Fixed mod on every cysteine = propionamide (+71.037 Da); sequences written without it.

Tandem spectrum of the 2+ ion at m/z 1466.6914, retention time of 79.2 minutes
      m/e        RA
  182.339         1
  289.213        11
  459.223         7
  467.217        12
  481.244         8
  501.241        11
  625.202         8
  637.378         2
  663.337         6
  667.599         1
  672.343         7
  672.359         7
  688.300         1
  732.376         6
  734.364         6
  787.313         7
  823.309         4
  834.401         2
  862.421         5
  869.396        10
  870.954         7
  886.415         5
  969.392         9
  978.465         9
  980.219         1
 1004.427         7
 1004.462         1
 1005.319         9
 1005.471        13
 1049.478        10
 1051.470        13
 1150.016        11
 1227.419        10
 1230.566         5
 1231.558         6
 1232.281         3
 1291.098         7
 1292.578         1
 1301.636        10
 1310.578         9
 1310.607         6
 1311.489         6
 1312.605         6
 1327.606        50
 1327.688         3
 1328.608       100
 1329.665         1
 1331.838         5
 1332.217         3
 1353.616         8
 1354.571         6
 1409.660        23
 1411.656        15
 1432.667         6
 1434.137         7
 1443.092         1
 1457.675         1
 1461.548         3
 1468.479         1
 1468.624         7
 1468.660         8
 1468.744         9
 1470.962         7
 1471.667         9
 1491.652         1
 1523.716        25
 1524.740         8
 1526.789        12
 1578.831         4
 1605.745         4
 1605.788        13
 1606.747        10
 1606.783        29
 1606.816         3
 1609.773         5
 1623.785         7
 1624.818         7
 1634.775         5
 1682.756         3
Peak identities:
y_9+: 1004.462
y_11+: 1230.566
y_12+: 1327.606
y_14+: 1523.716
y_24++: 1353.616
b_8+: 886.415
b_9+: 1049.478
b_11+: 1310.578
b_12+: 1409.660
b_14+: 1605.788
b_8-NH3+: 869.396
b_11-H2O+: 1292.578
parent-H2O++: 1457.675
y_11+ 13C: 1231.558
Sequence: LLSQEEGEYFNVPVPPEGSEANEELR, fairly high
Modified residues: none
Chemical formula: C128H194N32O47
Calculated monoisotopic mass: 2931.3774 Da
Matched intensity: 24%
Backbone bonds with an ion: 8 of 25
Protein match: Protein kinase C beta type (PRKCB, P05771)
Protein positions: 277-302
Protein's organism: Homo sapiens
Neutral mass: 2931.368 Da
Order not fixed by the main ion series: S3-E8, F10-N11, P13-V14, P16-E17, G18-R26

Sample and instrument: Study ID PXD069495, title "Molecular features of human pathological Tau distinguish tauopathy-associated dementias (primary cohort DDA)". Taxon: Homo sapiens. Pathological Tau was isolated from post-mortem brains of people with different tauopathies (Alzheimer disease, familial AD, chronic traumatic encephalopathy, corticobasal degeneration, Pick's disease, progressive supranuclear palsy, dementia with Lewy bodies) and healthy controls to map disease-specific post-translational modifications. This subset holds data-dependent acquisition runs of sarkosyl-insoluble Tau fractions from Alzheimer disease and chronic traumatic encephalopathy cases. Digestion of the proteins employed trypsin. Spectrometer: timsTOF Pro.